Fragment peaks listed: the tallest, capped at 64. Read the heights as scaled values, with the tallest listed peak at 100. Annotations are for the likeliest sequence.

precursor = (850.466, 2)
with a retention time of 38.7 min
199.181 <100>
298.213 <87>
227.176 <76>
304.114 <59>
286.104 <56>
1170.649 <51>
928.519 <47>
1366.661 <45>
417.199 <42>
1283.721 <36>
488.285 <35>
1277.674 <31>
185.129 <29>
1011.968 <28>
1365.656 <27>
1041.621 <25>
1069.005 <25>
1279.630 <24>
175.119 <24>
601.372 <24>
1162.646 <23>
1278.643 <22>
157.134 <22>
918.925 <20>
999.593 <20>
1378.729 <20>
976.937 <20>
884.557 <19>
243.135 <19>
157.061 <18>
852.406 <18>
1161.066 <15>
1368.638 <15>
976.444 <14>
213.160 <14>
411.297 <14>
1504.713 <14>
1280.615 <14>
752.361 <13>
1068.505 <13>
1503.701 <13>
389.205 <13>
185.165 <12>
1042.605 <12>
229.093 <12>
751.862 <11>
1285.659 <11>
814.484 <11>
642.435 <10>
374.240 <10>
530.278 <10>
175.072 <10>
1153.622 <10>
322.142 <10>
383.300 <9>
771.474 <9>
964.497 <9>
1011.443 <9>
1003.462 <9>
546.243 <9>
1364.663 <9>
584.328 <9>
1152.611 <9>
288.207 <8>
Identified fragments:
- b3, 304.11
- b3-H2O, 286.10
- y10, 1170.65
- y8, 928.52
- b4, 417.20
- y11, 1283.72
- y4, 488.29
- y9, 1041.62
- y5, 601.37
- b2-H2O, 157.06
- a4, 389.21
- y7, 814.48
- y3, 374.24
- b5, 530.28
- b2, 175.07
- y10-NH3, 1153.62
Call: SSEIIELNNVINNLK 0.99
Explained intensity: 31% | Bond coverage: 10 of 14 | Precursor neutral mass: 1698.917 Da

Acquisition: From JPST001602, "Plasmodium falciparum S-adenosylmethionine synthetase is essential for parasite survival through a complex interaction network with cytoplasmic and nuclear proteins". Sample conditions: organism: Plasmodium falciparum; strain: NF54; extract: streptavidin pull-down of biotinylated proteins; method: nanoLC-MS/MS Orbitrap Exploris 480 DDA positive mode. The sample was digested using trypsin. Fragmentation was carried out by HCD.